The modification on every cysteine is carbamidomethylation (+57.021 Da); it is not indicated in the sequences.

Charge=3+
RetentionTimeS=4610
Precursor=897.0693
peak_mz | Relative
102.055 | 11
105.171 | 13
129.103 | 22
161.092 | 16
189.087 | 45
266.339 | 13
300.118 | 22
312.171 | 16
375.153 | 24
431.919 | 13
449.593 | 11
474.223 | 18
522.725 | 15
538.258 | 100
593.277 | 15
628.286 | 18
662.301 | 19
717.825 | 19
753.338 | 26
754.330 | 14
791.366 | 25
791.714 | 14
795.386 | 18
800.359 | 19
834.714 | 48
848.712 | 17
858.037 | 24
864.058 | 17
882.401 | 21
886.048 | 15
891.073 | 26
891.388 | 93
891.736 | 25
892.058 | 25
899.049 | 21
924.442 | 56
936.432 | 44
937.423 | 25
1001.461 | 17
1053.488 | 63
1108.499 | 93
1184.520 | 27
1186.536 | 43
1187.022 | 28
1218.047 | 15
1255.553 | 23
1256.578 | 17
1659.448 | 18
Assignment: TSEGVTNEKGTDSQAMEEEKPEGHV (0.99)
Modifications: none; Monoisotopic mass: 2688.1821 Da; Precursor mass error: +1.5 ppm; Explained intensity: 63%; Protein match: Peptidyl-prolyl cis-trans isomerase FKBP5 (FKBP5, Q13451); Residues: 433-457; Measured neutral mass: 2688.186 Da
Fragment assignments: {"y5": 538.258, "prec-NH3³⁺": 891.388, "y20²⁺": 1108.499, "y9": 1053.488, "y8": 924.442, "b2": 189.087, "y17²⁺": 936.432, "y22²⁺": 1186.536, "y10": 1184.520, "prec-H2O³⁺": 891.073, "b15²⁺": 753.338, "y22³⁺": 791.366, "b4": 375.153, "y11": 1255.553, "b3-H2O": 300.118, "b14²⁺": 717.825, "y7": 795.386, "y11²⁺": 628.286, "b5": 474.223, "y3": 312.171, "a2": 161.092, "b23²⁺": 1218.047, "immonium E": 102.055}

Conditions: The sample is from Homo sapiens. Recorded for this sample: material: prostate tissue (FFPE radical prostatectomy); extract: whole cell protein extract, SAX fractionated; method: Super-SILAC spike-in reference, Q Exactive. Fragmentation was done with HCD.